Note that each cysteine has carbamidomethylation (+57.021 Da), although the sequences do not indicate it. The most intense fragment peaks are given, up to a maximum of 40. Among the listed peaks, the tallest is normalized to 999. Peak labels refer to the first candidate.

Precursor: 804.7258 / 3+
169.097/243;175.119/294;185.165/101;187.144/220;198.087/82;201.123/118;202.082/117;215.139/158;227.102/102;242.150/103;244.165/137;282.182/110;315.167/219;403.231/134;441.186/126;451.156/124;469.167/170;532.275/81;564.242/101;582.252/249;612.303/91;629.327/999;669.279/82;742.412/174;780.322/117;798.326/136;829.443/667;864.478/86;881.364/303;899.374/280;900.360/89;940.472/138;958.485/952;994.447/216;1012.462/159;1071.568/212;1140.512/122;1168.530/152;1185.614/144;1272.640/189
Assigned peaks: y1 (175.12), y3 (403.23), y4 (532.28), y5 (629.33), y5++ (315.17), y6 (742.41), y7 (829.44), y8 (958.49), y9 (1071.57), y10 (1185.61), y11 (1272.64), b4 (469.17), b5 (582.25), b6 (669.28), b7 (798.33), b8 (899.37), b9 (1012.46), b10 (1140.51), y5-NH3 (612.30), y8-H2O (940.47), b4-H2O (451.16), b5-H2O (564.24), b7-H2O (780.32), b8-H2O (881.36), b8-H2O++ (441.19), b9-H2O (994.45), internal-TL-CO (187.14), internal-IS (201.12), internal-SN (202.08), internal-TL (215.14), internal-PE (227.10), internal-LQ (242.15)
Candidate: ESHDISETLQSNIESLPEVER
Confidence: 99%
Chemical formula: C100H162N28O41; Precursor mass error: +4.3 ppm; Matched intensity: 88%; Protein match: Cation efflux protein cytoplasmic domain-containing protein (CELE_R02F11.3, Q5ZR77); Protein's organism: Caenorhabditis elegans; Measured neutral mass: 2411.156 Da; Order not shown by the fragments: E1-D4, V19-E20

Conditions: Organisms in this study: Caenorhabditis elegans and Homo sapiens. Protease: trypsin. How were the spectra acquired? On Q Exactive HF, using HCD.